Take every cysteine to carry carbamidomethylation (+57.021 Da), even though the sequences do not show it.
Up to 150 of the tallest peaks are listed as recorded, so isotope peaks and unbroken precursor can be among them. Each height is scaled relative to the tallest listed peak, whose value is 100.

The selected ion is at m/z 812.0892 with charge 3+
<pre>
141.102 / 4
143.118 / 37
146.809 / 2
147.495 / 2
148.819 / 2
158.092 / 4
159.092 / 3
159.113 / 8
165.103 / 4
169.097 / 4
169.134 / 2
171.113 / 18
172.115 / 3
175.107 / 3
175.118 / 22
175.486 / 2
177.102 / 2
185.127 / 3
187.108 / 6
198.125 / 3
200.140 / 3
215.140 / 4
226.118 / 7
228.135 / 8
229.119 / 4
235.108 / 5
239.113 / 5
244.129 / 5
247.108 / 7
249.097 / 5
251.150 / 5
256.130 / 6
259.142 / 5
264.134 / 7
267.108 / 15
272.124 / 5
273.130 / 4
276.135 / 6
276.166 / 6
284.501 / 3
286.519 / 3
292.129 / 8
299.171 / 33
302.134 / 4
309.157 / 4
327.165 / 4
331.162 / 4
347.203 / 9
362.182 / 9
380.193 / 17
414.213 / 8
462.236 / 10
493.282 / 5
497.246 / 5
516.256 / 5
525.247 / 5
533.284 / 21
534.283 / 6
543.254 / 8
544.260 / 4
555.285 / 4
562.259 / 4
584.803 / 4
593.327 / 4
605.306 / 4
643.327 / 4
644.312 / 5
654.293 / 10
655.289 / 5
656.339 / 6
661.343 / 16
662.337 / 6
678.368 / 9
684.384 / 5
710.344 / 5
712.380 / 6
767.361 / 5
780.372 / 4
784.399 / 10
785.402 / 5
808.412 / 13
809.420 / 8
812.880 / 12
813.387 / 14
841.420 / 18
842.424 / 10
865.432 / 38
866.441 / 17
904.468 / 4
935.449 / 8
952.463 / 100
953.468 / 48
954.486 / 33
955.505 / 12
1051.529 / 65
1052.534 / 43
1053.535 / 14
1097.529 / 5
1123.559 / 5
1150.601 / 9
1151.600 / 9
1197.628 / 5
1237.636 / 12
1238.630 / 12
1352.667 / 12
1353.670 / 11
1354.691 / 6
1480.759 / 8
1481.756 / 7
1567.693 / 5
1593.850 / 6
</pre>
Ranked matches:
1. AVQYLHEIKDSVVSGFQWATR [secure]
Chemical formula: C111H168N30O32
Matched intensity: 75%
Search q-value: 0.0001
Order not fixed by the main ion series: A1-V2, L5-H6
Annotation:
952.46,y8
1051.53,y9
953.47,y8 iso1
1052.53,y9 iso1
865.43,y7
143.12,a2
299.17,b3
175.12,y1
533.28,y4
171.11,b2
841.42,b7
380.19,internal LHE
866.44,y7 iso1
661.34,y5
267.11,internal HE
1053.54,y9 iso2
808.41,y6
1238.63,y11 iso1
1237.64,y11
1352.67,y12
1353.67,y12 iso1
842.42,b7 iso1
462.24,b4
1150.60,y10
1151.60,y10 iso1
347.20,y3
362.18,internal LHE-H2O
159.11,internal SV-CO
935.45,y8-NH3
1480.76,y13
228.14,internal VQ
543.25,internal YLHE
292.13,internal QY
809.42,y6 iso1
414.21,internal YLH
264.13,internal QY-CO
1481.76,y13 iso1
1593.85,y14
276.14,internal FQ
187.11,internal SV
276.17,y2
534.28,y4 iso1
712.38,b6
644.31,y5-NH3
684.38,a6
251.15,internal LH
516.26,y4-NH3
259.14,y2-NH3
1123.56,y19-H2O++
239.11,internal HE-CO
249.10,internal HE-H2O
244.13,internal KD
1197.63,b10
158.09,y1-NH3
544.26,internal YLHE iso1
169.10,internal SV-H2O
643.33,y5-H2O
302.13,internal DSV
165.10,y3-H2O++
331.16,internal KDS
159.09,Imm-W
200.14,internal VQ-CO
172.12,b2 iso1

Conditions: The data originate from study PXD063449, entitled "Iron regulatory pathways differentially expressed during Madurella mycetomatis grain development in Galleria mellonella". Material from Madurella mycetomatis was analysed. The protease used was trypsin. The peptide ions were fragmented by HCD; the mass spectrometer was Q Exactive.